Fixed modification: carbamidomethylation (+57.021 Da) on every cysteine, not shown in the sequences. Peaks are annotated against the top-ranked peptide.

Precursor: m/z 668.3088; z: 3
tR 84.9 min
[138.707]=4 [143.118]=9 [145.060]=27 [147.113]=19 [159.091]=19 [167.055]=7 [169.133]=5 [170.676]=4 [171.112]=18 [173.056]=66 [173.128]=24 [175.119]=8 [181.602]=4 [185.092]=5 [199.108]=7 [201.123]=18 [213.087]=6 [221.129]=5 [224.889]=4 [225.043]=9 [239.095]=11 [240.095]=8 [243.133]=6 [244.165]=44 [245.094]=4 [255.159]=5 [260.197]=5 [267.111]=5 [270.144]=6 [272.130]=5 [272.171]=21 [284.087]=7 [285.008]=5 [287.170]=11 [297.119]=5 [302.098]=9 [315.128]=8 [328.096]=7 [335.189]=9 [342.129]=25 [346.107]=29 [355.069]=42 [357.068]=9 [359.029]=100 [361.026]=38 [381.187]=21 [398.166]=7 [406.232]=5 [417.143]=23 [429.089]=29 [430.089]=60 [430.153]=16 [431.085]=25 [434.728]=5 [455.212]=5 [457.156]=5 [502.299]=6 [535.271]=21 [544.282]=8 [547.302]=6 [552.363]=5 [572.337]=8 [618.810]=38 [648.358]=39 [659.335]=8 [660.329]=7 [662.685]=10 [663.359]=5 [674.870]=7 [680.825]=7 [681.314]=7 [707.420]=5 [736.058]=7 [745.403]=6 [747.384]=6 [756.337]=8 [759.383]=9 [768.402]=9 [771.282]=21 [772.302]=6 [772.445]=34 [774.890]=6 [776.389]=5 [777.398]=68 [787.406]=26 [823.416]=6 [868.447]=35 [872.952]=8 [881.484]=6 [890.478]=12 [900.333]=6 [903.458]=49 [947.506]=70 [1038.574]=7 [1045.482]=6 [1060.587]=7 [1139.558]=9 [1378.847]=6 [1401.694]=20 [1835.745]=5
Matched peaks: y1 147.113, y3 335.189, y4 406.232, y5 535.271, y6 648.358, y7 777.398, y8 890.478, y9 947.506, y10 1060.587, y13 1401.694, b1 173.056, b2 302.098, y7-H2O 759.383, b2-H2O 284.087, a1 145.060, int. EGQ-H2O 297.119, int. EGQ 315.128, int. PDE 342.129, int. GQDP 398.166, int. EGQD 430.153, int. PDEI 455.212, int. DPDE 457.156
Peptide call: (carb)-EEGQDPDEIGIELEATSK, very strong, 99%
Elemental formula: C82H131N21O37
Precursor error: +1.5 ppm
Matched intensity: 30%
Bonds covered: 12 of 17
Measured neutral mass: 2001.905 Da

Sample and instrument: The origin of the sample is Homo sapiens. The sample: strain: U2OS; treatment: hydroxyurea; time: 24 h; extract: His10-SUMO-2 conjugate purification (denaturing). The protein sample was treated with trypsin for digestion. Fragmentation type: HCD.